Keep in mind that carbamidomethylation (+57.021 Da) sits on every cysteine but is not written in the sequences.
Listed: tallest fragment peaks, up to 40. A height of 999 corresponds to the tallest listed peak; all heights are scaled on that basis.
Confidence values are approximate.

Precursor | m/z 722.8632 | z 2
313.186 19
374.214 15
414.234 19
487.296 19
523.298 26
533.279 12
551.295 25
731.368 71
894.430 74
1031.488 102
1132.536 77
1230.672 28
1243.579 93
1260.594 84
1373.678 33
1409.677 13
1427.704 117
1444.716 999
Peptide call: ALQTHYDELQAR (confidence 99%)
Mods: none
Precursor mass error: +0.8 ppm
Share of listed intensity explained: 91%
Observed mass: 1443.712 Da
Specificity: one end was not made by the enzyme
Order not shown by the fragments: D7-E8, Q10-R12
Identified fragments:
- 374.214: y(3)
- 487.296: y(4)
- 731.368: y(6)
- 894.430: y(7)
- 1031.488: y(8)
- 1132.536: y(9)
- 1260.594: y(10)
- 1373.678: y(11)
- 313.186: b(3)
- 414.234: b(4)
- 551.295: b(5)
- 1243.579: y(10)-NH3
- 533.279: b(5)-H2O
- 523.298: a(5)
- 1444.716: prec

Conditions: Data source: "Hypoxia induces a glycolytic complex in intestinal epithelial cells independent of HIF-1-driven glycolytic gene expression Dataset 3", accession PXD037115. The sample derives from Homo sapiens. The study asks how hypoxia promotes glycolysis beyond HIF-1-driven transcription of glycolytic enzymes. Rate-limiting glycolytic enzymes were immunoprecipitated from Caco-2 intestinal epithelial cells kept in normoxia or hypoxia (1% O2), and their interactomes were analysed by mass spectrometry. Conditions of this sample: strain: Caco-2; material: cells. enzyme=trypsin. The mass spectrometer was Q Exactive. These are deconvoluted peaks, so an ion of higher charge, the precursor included, can appear at its 1+ m/z.